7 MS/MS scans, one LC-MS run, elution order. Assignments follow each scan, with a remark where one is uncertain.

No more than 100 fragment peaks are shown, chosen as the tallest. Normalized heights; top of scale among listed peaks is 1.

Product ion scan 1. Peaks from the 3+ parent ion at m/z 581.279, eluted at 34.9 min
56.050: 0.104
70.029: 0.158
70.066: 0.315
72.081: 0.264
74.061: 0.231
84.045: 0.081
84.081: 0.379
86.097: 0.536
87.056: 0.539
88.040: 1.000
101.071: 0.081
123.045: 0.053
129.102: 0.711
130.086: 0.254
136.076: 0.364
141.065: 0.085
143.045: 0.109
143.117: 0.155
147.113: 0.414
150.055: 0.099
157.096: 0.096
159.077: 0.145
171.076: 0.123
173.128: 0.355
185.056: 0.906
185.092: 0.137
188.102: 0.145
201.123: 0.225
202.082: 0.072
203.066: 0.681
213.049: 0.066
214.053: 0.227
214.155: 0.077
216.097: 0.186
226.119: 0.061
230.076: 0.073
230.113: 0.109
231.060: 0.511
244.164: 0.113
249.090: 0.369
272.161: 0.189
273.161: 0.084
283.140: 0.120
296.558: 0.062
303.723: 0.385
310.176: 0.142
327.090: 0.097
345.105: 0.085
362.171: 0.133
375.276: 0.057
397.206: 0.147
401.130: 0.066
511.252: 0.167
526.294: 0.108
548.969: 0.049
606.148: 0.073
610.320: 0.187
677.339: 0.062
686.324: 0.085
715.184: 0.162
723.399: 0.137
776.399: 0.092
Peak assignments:
m/z 88.040: a1
m/z 129.102: y1-H2O
m/z 203.066: a2
m/z 87.056: imm(N)
m/z 86.097: imm(L/I)
m/z 231.060: b2
m/z 147.113: y1
m/z 84.081: imm(K-NH3)
m/z 136.076: imm(Y)
m/z 72.081: imm(V)
m/z 130.086: y1-NH3
m/z 74.061: y1^2
m/z 610.320: y5
m/z 511.252: y4
m/z 397.206: y3
m/z 310.176: y2
m/z 723.399: y6
m/z 230.113: int(TGA)
m/z 327.090: b3-H2O
m/z 345.105: b3
m/z 213.049: b2-H2O
Ranked matches: {"DDNTGATTDKLVNSYK": "99%"}
Monoisotopic mass: 1740.8166 Da | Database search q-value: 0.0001

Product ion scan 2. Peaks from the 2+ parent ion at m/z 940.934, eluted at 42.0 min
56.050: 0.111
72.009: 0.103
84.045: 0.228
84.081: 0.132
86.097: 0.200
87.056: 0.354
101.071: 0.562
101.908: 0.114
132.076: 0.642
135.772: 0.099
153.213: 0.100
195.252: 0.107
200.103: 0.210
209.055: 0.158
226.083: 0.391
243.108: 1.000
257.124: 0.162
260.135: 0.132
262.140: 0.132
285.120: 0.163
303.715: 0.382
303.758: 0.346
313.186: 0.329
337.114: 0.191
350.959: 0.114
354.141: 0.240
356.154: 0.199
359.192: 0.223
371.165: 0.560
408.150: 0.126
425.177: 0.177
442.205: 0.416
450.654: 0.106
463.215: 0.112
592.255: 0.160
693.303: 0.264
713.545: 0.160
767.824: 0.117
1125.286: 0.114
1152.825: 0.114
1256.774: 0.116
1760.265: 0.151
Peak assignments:
m/z 243.108: b2
m/z 101.071: imm(Q)
m/z 371.165: b3
m/z 442.205: b4
m/z 226.083: b2-NH3
m/z 87.056: a1
m/z 693.303: y6
m/z 354.141: b3-NH3
m/z 84.045: imm(Q-NH3)
m/z 86.097: imm(L/I)
m/z 425.177: b4-NH3
m/z 257.124: int(AAN)
m/z 592.255: y5
m/z 84.081: imm(K-NH3)
m/z 262.140: y2
Ranked matches: {"NQQAANFDVSITNDTDK": "90%"}
Monoisotopic mass: 1879.8548 Da | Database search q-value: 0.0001

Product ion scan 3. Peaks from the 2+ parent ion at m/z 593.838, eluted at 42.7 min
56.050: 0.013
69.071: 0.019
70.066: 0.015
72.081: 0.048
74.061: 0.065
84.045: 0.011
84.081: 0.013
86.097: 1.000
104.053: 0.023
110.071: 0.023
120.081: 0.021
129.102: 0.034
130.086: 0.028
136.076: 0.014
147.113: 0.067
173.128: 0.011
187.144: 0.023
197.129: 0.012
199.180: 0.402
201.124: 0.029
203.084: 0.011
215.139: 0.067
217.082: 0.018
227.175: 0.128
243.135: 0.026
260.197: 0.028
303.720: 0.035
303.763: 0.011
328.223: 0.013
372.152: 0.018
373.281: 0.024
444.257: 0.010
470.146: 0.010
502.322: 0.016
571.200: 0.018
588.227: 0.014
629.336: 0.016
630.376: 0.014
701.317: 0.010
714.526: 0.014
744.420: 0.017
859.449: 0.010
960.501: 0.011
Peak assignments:
m/z 86.097: imm(L/I)
m/z 199.180: a2
m/z 227.175: b2
m/z 147.113: y1
m/z 215.139: int(LT)
m/z 74.061: imm(T)
m/z 129.102: y1-H2O
m/z 130.086: y1-NH3
m/z 260.197: y2
m/z 243.135: int(EI)
m/z 373.281: y3
m/z 187.144: int(LT-CO)
m/z 372.152: int(NGAE)
m/z 217.082: int(TD)
m/z 744.420: y7
m/z 502.322: y4
m/z 630.376: y6
m/z 84.081: imm(K-NH3)
m/z 328.223: b3
m/z 197.129: int(LT-H2O)
m/z 960.501: y9
m/z 84.045: imm(E-H2O)
m/z 859.449: y8
Ranked matches: {"ILTDNGAEIIK": "99%"}
Monoisotopic mass: 1185.6605 Da | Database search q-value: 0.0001

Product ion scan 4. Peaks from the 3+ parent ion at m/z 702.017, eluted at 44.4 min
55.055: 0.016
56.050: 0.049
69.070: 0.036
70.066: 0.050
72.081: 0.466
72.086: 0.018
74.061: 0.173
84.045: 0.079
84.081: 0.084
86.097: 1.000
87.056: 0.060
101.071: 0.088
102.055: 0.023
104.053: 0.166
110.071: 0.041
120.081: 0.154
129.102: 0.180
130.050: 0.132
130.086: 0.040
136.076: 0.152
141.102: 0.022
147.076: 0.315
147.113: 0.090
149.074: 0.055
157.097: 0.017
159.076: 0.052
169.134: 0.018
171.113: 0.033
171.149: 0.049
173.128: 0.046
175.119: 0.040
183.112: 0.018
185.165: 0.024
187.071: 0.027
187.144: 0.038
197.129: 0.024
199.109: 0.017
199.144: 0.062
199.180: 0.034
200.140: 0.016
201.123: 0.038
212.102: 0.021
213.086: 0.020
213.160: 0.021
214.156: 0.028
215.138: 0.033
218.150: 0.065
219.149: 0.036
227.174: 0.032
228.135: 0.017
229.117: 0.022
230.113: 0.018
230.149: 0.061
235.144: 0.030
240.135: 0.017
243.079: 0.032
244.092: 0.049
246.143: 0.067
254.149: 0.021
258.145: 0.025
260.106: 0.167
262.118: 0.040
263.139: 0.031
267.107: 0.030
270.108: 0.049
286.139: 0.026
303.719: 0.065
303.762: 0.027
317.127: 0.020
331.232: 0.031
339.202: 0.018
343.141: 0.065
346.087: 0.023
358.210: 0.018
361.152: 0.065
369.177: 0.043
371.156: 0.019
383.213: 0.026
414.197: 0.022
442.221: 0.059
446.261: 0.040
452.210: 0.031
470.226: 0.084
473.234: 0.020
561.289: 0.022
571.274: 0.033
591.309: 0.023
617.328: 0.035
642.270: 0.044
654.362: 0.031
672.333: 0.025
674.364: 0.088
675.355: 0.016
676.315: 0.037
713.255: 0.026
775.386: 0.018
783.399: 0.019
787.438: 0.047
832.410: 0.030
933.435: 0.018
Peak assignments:
m/z 86.097: imm(L/I)
m/z 72.081: imm(V)
m/z 129.102: y1-H2O
m/z 74.061: y1^2
m/z 147.113: y1
m/z 101.071: imm(Q)
m/z 470.226: b9-H2O^2
m/z 84.081: imm(K-NH3)
m/z 84.045: imm(Q-NH3)
m/z 218.150: y2
m/z 230.149: b2
m/z 130.086: y1-NH3
m/z 446.261: y4
m/z 201.123: y2-NH3
m/z 676.315: y6
m/z 331.232: y3
m/z 832.410: y8
m/z 286.139: int(AVD)
m/z 258.145: int(TGV)
m/z 672.333: b6
m/z 346.087: int(DDD)
m/z 414.197: int(DQAV)
m/z 561.289: y5
m/z 473.234: b4
m/z 358.210: b3
m/z 775.386: y7
m/z 240.135: int(TGV-H2O)
m/z 200.140: y2-H2O
Ranked matches: {"TKQDQAVDATLTGVDDDLAK": "99%"}
Monoisotopic mass: 2103.0332 Da | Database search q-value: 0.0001

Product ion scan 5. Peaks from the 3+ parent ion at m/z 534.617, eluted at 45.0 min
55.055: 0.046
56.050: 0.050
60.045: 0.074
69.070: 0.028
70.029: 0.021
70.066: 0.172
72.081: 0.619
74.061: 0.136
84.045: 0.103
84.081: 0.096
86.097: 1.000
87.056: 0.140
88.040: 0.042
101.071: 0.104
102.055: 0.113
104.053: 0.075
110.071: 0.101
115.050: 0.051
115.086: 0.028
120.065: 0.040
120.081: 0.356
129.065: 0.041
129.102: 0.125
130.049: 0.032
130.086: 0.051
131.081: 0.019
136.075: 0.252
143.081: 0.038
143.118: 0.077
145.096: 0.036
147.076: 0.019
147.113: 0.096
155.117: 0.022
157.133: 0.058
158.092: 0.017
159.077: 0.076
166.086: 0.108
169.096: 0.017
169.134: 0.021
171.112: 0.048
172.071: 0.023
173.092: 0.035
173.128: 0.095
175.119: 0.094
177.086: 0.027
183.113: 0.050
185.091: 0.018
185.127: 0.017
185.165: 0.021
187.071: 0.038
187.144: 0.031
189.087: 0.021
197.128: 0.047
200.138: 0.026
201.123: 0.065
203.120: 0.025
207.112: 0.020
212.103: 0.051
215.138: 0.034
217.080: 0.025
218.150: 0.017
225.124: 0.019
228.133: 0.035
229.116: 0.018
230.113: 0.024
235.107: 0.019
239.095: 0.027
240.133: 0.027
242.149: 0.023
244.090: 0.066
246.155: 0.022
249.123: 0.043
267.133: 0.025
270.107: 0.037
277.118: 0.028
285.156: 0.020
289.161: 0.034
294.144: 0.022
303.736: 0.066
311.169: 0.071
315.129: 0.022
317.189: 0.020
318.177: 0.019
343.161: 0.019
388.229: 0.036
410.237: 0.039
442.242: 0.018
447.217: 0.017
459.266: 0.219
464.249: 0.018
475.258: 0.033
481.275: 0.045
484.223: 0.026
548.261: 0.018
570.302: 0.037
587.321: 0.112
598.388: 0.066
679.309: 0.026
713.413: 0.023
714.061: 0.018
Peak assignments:
m/z 86.097: imm(L/I)
m/z 72.081: imm(V)
m/z 136.075: imm(Y)
m/z 459.266: y4
m/z 70.066: imm(P)
m/z 87.056: a1
m/z 587.321: y5
m/z 101.071: imm(Q)
m/z 84.045: imm(Q-NH3)
m/z 175.119: y1
m/z 143.118: int(VA-CO)
m/z 60.045: imm(S)
m/z 311.169: b3
m/z 212.103: b2
m/z 171.112: int(VA)
m/z 197.128: int(PV)
m/z 481.275: b5
m/z 410.237: b4
m/z 570.302: y5-NH3
m/z 228.133: int(NL)
m/z 289.161: y2
m/z 200.138: int(NL-CO)
m/z 172.071: int(GN)
m/z 242.149: int(LQ)
m/z 294.144: b3-NH3
m/z 169.134: int(PV-CO)
m/z 207.112: int(AY-CO)
m/z 285.156: int(GNL)
m/z 235.107: int(AY)
m/z 464.249: b5-NH3
m/z 442.242: y4-NH3
m/z 158.092: y1-NH3
Ranked matches: {"NPVVAYSGNLQGLNR": "99%"}
Monoisotopic mass: 1600.8322 Da | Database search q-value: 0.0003

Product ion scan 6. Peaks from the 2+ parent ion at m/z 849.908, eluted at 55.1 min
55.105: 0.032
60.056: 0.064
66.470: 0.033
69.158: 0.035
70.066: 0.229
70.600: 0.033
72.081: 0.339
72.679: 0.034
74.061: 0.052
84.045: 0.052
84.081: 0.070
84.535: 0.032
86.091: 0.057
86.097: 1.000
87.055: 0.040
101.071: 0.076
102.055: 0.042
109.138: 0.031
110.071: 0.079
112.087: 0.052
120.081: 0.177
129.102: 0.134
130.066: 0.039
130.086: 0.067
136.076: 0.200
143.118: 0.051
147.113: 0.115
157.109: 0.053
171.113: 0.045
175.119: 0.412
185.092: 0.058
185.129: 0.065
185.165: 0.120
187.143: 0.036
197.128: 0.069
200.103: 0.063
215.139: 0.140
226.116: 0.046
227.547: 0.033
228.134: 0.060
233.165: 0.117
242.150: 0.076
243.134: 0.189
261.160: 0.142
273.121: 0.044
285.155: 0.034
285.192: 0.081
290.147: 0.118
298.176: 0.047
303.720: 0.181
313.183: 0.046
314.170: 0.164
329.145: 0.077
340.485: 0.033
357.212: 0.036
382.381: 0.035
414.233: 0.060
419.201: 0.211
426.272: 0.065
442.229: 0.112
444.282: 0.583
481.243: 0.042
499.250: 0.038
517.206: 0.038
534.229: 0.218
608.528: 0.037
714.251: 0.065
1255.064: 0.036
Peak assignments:
m/z 86.097: imm(L/I)
m/z 175.119: y1
m/z 534.229: b4
m/z 419.201: b3
m/z 120.081: imm(F)
m/z 290.147: y2
m/z 157.109: y1-H2O
m/z 112.087: imm(R-NH3)
m/z 74.061: imm(T)
m/z 84.045: imm(E-H2O)
m/z 273.121: y2-NH3
m/z 102.055: imm(E)
m/z 87.055: imm(N)
m/z 517.206: b4-NH3
Ranked matches: {"RFDDLFATINSEDR": "90%"}
Monoisotopic mass: 1697.8009 Da | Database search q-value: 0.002

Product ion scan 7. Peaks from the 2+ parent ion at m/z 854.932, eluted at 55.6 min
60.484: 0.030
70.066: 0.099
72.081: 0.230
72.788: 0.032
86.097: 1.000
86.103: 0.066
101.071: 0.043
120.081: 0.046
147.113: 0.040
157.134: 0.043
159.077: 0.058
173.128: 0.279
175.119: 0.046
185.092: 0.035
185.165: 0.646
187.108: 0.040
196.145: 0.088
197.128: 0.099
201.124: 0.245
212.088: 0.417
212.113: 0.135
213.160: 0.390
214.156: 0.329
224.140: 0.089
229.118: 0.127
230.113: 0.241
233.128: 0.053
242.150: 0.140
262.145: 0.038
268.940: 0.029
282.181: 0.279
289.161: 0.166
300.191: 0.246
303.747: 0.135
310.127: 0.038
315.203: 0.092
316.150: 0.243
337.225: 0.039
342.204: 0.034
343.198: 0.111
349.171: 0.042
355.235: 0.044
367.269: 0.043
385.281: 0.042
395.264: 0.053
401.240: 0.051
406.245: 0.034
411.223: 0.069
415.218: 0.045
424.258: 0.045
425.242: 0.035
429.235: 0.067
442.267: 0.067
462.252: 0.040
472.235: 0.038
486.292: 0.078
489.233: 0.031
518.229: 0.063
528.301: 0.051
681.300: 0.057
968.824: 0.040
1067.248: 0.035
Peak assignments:
m/z 86.097: imm(L/I)
m/z 214.156: a2
m/z 316.150: int(ISD)
m/z 72.081: imm(V)
m/z 242.150: b2
m/z 70.066: imm(P)
m/z 224.140: b2-H2O
m/z 442.267: b4
m/z 424.258: b4-H2O
m/z 355.235: b3
m/z 101.071: a1
m/z 349.171: y3
m/z 462.252: y4
m/z 147.113: y1
m/z 337.225: b3-H2O
m/z 425.242: b4-NH3
m/z 489.233: int(PYVE)
Ranked matches: {"QILSPYVEMGEISDK": "80%", "LVSIDIDGTLYNDNR picked at isotope +1": "10%"}
Different peptides fit this precursor.

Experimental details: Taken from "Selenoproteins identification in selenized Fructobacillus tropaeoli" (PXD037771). Species: Fructobacillus tropaeoli. Enzyme used for proteolysis: trypsin. Run on Q Exactive HF, fragmented with HCD.